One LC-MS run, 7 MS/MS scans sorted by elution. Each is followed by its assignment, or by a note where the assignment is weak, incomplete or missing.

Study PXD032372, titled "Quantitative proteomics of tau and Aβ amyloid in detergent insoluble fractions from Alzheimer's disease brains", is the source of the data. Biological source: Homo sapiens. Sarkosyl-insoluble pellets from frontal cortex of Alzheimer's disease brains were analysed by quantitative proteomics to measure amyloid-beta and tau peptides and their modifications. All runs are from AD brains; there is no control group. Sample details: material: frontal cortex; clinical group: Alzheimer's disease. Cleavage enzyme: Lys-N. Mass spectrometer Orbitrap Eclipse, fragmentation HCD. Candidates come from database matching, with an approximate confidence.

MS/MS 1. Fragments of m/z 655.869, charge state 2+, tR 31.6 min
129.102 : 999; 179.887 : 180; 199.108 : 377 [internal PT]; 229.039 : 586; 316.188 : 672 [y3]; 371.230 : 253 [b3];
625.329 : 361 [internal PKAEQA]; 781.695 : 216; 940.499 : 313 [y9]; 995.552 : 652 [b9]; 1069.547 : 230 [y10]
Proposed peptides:
1. KLEPKAEQAPTV - 90%
Bonds covered: 3 of 11; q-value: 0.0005; Source protein: Protein piccolo (PCLO, Q9Y6V0); Species: Homo sapiens

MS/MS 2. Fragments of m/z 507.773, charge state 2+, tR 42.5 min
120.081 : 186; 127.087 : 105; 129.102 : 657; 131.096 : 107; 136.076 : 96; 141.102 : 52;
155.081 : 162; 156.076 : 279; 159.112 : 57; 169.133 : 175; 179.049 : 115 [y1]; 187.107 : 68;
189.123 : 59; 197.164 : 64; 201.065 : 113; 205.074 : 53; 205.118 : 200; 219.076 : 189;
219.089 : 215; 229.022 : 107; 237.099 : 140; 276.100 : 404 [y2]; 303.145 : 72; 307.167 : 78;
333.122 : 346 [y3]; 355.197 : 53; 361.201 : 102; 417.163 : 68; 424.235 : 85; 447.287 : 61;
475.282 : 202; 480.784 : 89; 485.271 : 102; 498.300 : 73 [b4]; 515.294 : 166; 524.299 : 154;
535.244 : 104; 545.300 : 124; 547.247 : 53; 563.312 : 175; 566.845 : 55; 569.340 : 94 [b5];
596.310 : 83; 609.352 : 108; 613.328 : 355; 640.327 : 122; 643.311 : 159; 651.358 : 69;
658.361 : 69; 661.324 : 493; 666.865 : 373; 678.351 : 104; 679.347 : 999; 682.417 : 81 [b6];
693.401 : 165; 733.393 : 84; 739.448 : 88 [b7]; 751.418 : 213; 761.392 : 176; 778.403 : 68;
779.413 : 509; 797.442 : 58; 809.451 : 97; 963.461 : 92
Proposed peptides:
1. KQQLAIGPC[Carbamidomethyl] - 90%
Bonds covered: 5 of 8; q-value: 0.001; Source protein: Arf-GAP with GTPase, ANK repeat and PH domain-containing protein 3 (AGAP3, Q96P47); Species: Homo sapiens

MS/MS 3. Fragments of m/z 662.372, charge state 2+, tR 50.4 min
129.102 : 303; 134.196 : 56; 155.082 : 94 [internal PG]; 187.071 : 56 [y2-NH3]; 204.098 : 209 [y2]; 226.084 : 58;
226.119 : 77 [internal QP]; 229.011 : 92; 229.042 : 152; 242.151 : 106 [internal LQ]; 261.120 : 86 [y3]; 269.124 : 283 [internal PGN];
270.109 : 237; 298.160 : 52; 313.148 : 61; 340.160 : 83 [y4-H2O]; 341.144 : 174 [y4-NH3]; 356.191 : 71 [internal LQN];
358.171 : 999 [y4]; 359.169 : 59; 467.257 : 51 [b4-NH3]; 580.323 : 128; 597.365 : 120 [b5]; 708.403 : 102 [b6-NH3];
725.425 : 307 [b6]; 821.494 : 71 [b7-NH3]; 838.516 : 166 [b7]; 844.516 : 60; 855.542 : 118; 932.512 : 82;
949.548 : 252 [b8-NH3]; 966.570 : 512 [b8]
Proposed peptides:
1. KLQNLQLQPGNA - 99%
Bonds covered: 6 of 11; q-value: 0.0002; Source protein: Sterol carrier protein 2 (SCP2, P22307); Species: Homo sapiens

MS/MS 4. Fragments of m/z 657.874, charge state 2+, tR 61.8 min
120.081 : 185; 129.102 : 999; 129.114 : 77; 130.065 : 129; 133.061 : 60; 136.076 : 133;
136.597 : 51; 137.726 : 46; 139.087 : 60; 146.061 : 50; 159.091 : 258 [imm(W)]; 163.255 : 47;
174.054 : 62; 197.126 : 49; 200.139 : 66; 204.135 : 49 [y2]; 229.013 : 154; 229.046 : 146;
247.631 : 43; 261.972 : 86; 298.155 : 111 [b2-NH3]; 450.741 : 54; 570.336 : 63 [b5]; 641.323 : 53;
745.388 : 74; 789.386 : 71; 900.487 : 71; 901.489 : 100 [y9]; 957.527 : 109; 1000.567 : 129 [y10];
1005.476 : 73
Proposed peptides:
1. KWVGVILDEAKG - 90%
Bonds covered: 4 of 11; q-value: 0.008; Source protein: Dynactin subunit 1 (DCTN1, Q14203); Species: Homo sapiens

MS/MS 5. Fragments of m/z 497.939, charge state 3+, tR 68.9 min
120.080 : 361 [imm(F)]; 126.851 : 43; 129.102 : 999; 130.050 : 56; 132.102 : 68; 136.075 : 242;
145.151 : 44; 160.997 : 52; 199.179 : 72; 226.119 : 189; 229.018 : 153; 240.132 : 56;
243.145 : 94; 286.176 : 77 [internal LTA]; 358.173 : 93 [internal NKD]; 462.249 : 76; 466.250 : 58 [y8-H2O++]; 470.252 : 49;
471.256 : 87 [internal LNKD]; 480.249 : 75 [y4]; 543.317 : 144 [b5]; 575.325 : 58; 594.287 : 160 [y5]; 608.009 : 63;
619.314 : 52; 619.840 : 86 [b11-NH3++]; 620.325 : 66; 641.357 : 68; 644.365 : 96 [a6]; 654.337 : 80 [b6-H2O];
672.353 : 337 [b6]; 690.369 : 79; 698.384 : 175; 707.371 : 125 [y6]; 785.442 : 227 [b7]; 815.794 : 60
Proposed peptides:
1. KLTAEELLNKDFA - 90%
Bonds covered: 5 of 12; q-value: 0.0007; Source protein: AP2-associated protein kinase 1 (AAK1, Q2M2I8); Species: Homo sapiens

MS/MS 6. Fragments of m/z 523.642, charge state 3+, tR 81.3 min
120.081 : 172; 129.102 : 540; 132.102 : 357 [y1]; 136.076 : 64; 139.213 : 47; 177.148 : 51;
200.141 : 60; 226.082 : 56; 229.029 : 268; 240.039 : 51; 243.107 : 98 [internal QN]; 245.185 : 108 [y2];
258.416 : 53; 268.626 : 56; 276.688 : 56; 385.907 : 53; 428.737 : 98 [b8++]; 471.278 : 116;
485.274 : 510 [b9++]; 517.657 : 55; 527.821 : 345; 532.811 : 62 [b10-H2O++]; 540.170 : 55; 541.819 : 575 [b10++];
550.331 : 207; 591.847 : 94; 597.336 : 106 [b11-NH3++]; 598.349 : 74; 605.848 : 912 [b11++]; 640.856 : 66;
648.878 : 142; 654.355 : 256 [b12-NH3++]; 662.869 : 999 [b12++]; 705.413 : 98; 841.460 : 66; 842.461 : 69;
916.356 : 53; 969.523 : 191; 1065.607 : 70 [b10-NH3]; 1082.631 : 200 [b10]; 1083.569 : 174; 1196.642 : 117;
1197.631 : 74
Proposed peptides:
1. KLNATGRDLLQNLL - 90%
Bonds covered: 6 of 13; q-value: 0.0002; Source protein: Cyclin-dependent kinase 5 (CDK5, Q00535); Species: Homo sapiens

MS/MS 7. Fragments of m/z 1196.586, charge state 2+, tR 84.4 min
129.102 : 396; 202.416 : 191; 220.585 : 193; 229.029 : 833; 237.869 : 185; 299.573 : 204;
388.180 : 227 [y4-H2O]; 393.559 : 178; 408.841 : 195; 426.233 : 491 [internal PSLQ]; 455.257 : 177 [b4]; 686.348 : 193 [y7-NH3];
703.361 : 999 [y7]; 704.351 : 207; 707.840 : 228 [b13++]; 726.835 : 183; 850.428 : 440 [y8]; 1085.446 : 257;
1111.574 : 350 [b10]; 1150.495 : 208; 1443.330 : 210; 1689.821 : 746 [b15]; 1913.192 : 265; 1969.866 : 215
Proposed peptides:
1. KTPQGPPEIYSDTQFPSLQSTA - 60%
2. something unlisted - 40%